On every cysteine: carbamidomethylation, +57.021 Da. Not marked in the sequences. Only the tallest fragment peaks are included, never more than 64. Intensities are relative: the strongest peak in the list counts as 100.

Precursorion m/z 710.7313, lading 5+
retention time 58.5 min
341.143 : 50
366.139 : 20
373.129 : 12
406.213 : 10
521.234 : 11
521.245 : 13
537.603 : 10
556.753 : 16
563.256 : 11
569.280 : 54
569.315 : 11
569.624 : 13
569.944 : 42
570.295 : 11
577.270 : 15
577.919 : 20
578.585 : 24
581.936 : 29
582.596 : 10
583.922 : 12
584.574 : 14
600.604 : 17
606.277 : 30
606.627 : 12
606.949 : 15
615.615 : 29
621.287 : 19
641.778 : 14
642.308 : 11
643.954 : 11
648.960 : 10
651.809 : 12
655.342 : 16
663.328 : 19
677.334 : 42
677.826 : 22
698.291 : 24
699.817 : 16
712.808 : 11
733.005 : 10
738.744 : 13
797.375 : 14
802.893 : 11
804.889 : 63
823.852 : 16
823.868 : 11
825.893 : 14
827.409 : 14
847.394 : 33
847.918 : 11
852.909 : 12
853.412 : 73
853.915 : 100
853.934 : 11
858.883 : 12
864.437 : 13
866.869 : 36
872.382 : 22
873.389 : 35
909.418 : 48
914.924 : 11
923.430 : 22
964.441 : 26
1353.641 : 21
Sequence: no confident match
Measured neutral mass: 3548.620 Da

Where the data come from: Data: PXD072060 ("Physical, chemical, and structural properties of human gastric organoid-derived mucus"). Organisms in this study: Homo sapiens and Sus scrofa domesticus. Sample conditions: material: bioengineered gastric mucus (organoid air-liquid interface monolayer); strain: gastric organoid. The digesting enzyme was trypsin. The measurements were made on Bruker Daltonics timsTOF series.